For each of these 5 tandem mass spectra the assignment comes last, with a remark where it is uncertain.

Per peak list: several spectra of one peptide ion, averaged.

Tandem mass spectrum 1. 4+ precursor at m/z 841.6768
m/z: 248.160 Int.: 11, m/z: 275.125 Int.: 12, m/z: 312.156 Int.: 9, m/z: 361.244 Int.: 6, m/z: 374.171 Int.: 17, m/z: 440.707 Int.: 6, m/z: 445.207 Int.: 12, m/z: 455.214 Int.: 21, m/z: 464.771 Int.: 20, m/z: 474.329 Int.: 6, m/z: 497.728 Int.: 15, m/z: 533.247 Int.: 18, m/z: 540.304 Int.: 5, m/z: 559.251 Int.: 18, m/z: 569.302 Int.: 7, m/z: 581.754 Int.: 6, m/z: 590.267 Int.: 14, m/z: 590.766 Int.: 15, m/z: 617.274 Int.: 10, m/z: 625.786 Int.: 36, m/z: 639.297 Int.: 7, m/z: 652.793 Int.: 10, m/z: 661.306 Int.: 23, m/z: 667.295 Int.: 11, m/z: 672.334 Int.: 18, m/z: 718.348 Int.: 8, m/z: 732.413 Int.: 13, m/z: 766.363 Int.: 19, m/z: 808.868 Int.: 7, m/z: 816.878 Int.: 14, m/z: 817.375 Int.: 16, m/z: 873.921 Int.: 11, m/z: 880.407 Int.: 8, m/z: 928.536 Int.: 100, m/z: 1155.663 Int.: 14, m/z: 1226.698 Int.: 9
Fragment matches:
248.160 y2 +TK
361.244 y3 +I
474.329 y4 +L
732.413 y6 +EE
928.536 y8 +PV
464.771 y8++
1155.663 y10 +NL
1226.698 y11 +A
275.125 b2 +HH
667.295 b5 +QTY
766.363 b6 +V
880.407 b7 +N
440.707 b7++
497.728 b8++ +N
533.247 b9++ +A
590.766 b10++ +N[+0.9840]
581.754 b10-H2O++
617.274 b11-H2O++
652.793 b12-H2O++
817.375 b15-H2O++
873.921 b16-H2O++
639.297 a5
374.171 PEF internal
445.207 PEFA internal
455.214 PVEE internal
559.251 PEFAN internal
672.334 PEFANL internal
Suggested sequence: HHQTYVNNAN[+0.9840]AALESLPEFANLPVEELITK
Estimated confidence: 0.60
Alternative assignments: HHQTYVNNANAALESLPEFAN[+0.9840]LPVEELITK, 0.40
The doubt is over which residue is modified.

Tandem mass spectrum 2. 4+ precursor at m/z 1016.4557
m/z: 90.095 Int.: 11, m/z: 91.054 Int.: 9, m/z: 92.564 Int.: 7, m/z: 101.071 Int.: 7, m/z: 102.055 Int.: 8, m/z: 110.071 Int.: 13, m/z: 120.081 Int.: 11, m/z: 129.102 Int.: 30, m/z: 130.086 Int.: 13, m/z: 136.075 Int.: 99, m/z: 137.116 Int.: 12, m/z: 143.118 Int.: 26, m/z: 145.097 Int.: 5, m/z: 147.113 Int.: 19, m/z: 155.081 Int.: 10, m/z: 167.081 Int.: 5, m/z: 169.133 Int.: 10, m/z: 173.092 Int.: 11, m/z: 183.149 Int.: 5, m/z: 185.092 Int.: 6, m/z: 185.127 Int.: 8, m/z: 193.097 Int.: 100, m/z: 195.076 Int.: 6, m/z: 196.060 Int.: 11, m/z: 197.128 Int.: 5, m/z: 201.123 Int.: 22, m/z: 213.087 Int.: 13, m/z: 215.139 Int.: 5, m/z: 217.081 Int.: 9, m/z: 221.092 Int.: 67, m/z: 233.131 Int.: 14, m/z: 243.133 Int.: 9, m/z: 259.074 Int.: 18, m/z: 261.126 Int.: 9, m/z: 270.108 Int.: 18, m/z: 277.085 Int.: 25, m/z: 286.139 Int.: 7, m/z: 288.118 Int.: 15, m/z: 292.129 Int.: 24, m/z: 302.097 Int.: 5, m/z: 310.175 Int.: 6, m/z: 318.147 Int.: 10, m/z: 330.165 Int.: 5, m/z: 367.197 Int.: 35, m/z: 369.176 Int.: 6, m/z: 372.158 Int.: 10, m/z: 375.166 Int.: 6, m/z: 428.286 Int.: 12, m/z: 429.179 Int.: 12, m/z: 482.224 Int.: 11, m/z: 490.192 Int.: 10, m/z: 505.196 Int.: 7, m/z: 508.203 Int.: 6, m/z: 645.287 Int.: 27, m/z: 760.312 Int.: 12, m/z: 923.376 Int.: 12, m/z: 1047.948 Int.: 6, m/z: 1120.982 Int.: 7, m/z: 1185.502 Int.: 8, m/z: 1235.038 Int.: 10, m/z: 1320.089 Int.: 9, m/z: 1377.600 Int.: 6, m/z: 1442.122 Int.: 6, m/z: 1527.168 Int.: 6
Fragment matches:
147.113 y1 +K
310.175 y2 +Y
367.197 y3 +G
482.224 y4 +D
645.287 y5 +Y
760.312 y6 +D
923.376 y7 +Y
1120.982 y18++
1185.502 y19++ +E
1235.038 y20++ +V
1320.089 y22++ +GI
1377.600 y23++ +D
1442.122 y24++ +E
1527.168 y26++ +GI
221.092 b2 +GY
292.129 b3 +A
508.203 b5 +TD
129.102 y1-H2O
130.086 y1-NH3
375.166 b4-H2O
490.192 b5-H2O
193.097 a2
145.097 AT-CO internal
155.081 AT-H2O internal
173.092 AT internal
215.139 IE-CO internal
217.081 TD internal
233.131 M[+15.9949]I-CO internal
243.133 IE internal
259.074 EM[+15.9949]-H2O internal
261.126 M[+15.9949]I internal
270.108 ATD-H2O internal
277.085 EM[+15.9949] internal
286.139 DGI internal
288.118 ATD internal
302.097 EDG internal
318.147 M[+15.9949]IG internal
330.165 TDI internal
505.196 DIEM[+15.9949] internal
102.055 immonium E
110.071 immonium H
120.081 immonium F
136.075 immonium Y
Suggested sequence: GYATDIEM[+15.9949]IGIEDGIVEFHRNNETTSCKYDYDGYK
Estimated confidence: 0.99
Alternative assignments: none
Bonds covered: 17 of 34

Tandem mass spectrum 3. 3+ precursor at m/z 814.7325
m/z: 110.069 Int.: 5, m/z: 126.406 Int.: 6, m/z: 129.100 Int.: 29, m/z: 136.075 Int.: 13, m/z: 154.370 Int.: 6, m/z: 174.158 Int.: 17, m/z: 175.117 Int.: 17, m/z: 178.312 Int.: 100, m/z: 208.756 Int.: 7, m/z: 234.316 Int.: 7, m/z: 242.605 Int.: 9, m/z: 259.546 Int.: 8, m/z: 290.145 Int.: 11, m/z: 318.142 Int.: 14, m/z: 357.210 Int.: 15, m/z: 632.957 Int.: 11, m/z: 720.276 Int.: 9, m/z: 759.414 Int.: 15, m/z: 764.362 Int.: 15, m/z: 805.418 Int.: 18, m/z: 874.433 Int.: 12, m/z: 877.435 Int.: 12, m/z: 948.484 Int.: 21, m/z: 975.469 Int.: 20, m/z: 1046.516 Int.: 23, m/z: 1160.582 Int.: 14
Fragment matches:
175.117 y1 +R
759.414 y6
874.433 y7 +N[+0.9840]
975.469 y8 +T
1046.516 y9 +A
290.145 b5++
764.362 b7 +NA
877.435 b8 +I
948.484 b9 +A
318.142 PGY internal
110.069 immonium H
136.075 immonium Y
Suggested sequence: HN[+0.9840]INVNAIAPGYMATN[+0.9840]NTQQLR
Estimated confidence: 0.40
Alternative assignments: HNIN[+0.9840]VNAIAPGYMATN[+0.9840]NTQQLR, 0.25; HNINVN[+0.9840]AIAPGYMATN[+0.9840]NTQQLR, 0.20
The doubt is over which residue is modified.

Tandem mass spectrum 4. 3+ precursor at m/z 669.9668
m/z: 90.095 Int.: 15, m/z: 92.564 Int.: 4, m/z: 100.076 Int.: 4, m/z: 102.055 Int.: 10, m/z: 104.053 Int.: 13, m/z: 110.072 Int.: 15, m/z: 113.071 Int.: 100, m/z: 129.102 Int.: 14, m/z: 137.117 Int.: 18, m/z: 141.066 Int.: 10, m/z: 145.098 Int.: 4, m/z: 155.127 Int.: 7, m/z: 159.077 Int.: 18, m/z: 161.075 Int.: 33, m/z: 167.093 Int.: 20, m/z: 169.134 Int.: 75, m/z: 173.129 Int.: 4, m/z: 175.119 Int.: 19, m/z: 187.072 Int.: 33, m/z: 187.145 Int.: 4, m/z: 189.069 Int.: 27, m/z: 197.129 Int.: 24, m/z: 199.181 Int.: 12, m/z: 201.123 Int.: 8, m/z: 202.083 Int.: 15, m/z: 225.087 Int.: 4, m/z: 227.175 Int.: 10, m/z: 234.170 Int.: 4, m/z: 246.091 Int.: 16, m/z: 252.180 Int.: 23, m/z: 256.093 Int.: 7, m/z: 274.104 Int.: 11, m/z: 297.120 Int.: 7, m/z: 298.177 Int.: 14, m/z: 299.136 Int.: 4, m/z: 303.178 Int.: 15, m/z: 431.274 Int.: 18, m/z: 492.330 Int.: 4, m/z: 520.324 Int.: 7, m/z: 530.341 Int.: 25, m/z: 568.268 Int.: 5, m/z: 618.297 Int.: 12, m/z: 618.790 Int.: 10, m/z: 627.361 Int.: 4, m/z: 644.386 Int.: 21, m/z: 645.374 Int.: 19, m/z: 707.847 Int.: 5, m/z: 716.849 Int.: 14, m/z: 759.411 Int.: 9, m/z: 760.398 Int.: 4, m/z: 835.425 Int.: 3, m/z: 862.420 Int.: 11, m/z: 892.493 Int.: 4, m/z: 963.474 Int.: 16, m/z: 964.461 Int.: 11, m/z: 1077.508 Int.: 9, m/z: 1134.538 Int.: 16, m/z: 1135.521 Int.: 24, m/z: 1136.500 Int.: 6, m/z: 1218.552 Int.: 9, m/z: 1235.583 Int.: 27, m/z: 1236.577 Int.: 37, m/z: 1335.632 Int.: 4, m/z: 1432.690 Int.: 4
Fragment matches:
175.119 y1 +R
303.178 y2 +Q
431.274 y3 +K
530.341 y4 +V
644.386 y5 +N
759.411 y6 +D
862.420 y7 +C
963.474 y8 +T
1135.521 y10 +GN[+0.9840]
568.268 y10++
1236.577 y11 +T
618.790 y11++
1335.632 y12 +V
1432.690 y13 +P
716.849 y13++
189.069 b2 +GM
246.091 b3 +G
627.361 y5-NH3
1218.552 y11-H2O
707.847 y13-H2O++
161.075 a2
256.093 GES-H2O internal
274.104 GES internal
298.177 PVT internal
299.136 SNP internal
102.055 immonium E
104.053 immonium M
964.461 y8 13C
Suggested sequence: GMGESNPVTGN[+0.9840]TCDNVKQR
Estimated confidence: 0.98
Alternative assignments: none
Bonds covered: 14 of 18

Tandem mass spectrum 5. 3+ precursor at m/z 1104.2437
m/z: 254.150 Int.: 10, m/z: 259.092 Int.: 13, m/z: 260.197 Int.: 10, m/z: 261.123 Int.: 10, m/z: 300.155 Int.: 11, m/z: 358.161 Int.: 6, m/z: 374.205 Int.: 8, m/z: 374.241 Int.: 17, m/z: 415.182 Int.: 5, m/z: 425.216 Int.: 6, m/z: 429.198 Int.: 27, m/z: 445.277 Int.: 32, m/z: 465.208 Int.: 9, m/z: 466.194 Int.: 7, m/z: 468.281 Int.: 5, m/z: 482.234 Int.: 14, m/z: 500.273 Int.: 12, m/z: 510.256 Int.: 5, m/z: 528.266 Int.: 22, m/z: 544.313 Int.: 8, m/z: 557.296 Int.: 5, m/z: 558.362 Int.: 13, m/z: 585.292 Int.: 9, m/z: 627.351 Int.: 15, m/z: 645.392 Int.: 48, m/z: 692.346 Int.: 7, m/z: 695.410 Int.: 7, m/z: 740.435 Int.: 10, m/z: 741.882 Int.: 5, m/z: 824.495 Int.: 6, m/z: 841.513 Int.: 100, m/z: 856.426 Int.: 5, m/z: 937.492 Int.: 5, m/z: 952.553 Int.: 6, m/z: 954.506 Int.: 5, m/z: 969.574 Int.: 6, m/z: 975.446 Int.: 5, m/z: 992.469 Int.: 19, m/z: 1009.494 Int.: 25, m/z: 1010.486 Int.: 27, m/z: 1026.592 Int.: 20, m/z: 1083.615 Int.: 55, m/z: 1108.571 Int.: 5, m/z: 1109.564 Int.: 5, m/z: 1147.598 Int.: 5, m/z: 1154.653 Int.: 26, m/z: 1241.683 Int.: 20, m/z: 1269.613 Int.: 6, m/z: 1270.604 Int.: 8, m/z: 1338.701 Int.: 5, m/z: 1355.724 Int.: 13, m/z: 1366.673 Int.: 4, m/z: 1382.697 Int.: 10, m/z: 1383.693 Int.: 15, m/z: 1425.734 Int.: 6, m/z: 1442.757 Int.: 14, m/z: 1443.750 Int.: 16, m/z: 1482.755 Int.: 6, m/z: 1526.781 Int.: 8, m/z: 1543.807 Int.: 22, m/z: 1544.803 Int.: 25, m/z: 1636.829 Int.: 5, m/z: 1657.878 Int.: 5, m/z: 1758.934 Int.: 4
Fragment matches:
260.197 y2 +LK
374.241 y3 +N
445.277 y4 +A
558.362 y5 +L
645.392 y6 +S
841.513 y8 +PV
969.574 y9 +Q
1026.592 y10 +G
1083.615 y11 +G
1154.653 y12 +A
1241.683 y13 +S
1355.724 y14 +N
1442.757 y15 +S
1543.807 y16 +T
300.155 b3 +GIE
429.198 b4 +E
528.266 b5 +V
585.292 b6 +G
1010.486 b10
1270.604 b12 +PY
1482.755 b14 +IV
824.495 y8-NH3
952.553 y9-NH3
1338.701 y14-NH3
1425.734 y15-NH3
1526.781 y16-NH3
510.256 b5-H2O
992.469 b10-H2O
1636.829 b16-H2O
500.273 a5
557.296 a6
254.150 VGP internal
259.092 EE internal
261.123 PY internal
358.161 EEV internal
374.205 PYI internal
415.182 EEVG internal
468.281 PVSLA internal
544.313 PYIVA internal
1443.750 y15 13C
1544.803 y16 13C
Suggested sequence: GIEEVGPNN[+0.9840]VPYIVATITSNSAGGQPVSLANLK
Estimated confidence: 0.55
Alternative assignments: GIEEVGPN[+0.9840]NVPYIVATITSNSAGGQPVSLANLK, 0.40
The doubt is over which residue is modified.

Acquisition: The origin of the sample is Escherichia coli. The fragmentation method was HCD.